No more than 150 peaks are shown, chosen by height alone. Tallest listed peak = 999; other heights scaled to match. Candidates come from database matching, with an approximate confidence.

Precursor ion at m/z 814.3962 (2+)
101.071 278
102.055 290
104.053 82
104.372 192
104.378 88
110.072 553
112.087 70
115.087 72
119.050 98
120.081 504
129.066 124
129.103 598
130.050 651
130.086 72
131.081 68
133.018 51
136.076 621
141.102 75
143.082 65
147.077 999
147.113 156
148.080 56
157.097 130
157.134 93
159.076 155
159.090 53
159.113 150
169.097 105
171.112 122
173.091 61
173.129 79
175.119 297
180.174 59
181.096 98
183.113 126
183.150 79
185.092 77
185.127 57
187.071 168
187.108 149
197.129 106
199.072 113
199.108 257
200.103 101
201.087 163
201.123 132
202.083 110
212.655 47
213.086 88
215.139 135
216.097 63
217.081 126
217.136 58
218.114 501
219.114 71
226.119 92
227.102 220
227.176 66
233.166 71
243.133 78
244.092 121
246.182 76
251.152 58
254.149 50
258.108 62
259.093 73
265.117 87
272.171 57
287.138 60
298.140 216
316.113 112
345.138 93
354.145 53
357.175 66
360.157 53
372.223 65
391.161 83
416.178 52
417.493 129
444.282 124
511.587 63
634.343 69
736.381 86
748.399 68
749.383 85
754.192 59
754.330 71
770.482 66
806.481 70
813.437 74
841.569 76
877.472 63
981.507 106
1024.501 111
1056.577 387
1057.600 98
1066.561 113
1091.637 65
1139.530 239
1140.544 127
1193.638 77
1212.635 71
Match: KISEQYFGADLSAAQ
Probability: 0.90
Lower-ranked matches: none
Formula: C72H110N18O25; Calculated monoisotopic mass: 1626.7890 Da; Mass error: -6.8 ppm; Explained intensity: 35%; Bonds covered: 5 of 14; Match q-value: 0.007; Protein's organism: Bordetella bronchiseptica; Residues the ladder does not order: K1-Y6, F7-A9, L11-A13
Assignments:
101.071: imm(Q)
102.055: imm(E)
120.081: imm(F)
129.066: y1-H2O
130.050: y1-NH3
136.076: imm(Y)
147.077: y1
148.080: y1 iso1
200.103: y2-H2O
201.087: y2-NH3
218.114: y2
244.092: int. GAD
345.138: int. SEQ
357.175: int. GADL
391.161: int. FGAD
749.383: b6
1024.501: b9
1139.530: b10

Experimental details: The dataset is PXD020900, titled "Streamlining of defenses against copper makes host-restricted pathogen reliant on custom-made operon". The sample was obtained from Bordetella bronchiseptica. Sample conditions: material: cells; medium: Stainer-Scholte medium. The protease used was trypsin. Analysis was carried out on Q Exactive.